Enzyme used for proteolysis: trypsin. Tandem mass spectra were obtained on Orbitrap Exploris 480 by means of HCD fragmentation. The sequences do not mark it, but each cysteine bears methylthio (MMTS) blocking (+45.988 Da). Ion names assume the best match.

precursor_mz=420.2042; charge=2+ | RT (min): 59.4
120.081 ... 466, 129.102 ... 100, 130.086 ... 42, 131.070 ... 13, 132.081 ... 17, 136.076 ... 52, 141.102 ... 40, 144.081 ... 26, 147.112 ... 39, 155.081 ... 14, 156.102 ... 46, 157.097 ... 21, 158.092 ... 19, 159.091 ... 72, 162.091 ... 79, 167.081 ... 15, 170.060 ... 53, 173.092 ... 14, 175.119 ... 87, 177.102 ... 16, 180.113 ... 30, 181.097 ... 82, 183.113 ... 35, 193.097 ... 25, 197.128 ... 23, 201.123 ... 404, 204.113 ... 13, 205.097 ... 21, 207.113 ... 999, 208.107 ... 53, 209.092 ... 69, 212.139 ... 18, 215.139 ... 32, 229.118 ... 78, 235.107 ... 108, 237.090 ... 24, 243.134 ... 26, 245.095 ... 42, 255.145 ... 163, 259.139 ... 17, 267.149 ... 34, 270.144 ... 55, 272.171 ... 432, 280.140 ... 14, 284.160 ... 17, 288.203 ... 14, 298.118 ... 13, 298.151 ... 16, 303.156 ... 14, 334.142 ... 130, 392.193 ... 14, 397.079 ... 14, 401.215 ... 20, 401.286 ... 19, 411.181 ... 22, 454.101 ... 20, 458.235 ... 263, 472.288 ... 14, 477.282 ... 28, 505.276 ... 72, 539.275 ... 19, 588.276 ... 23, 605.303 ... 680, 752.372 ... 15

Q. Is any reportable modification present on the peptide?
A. No, none to report.

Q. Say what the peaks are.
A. 175.119 = y(1), 272.171 = y(2), 401.215 = y(3), 458.235 = y(4), 605.303 = y(5), 303.156 = y(5)++, 752.372 = y(6), 235.107 = b(2), 158.092 = y(1)-NH3, 255.145 = y(2)-NH3, 588.276 = y(5)-NH3, 207.113 = a(2), 177.102 = int. FG-CO, 205.097 = int. FG, 334.142 = int. FGE, 120.081 = F immonium

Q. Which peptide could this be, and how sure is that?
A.
1. SFFGEPR	firm, 99%

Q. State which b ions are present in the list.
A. b2.

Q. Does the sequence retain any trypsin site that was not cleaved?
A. None present.

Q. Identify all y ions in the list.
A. y1, y2, y3, y4, y5 and y6.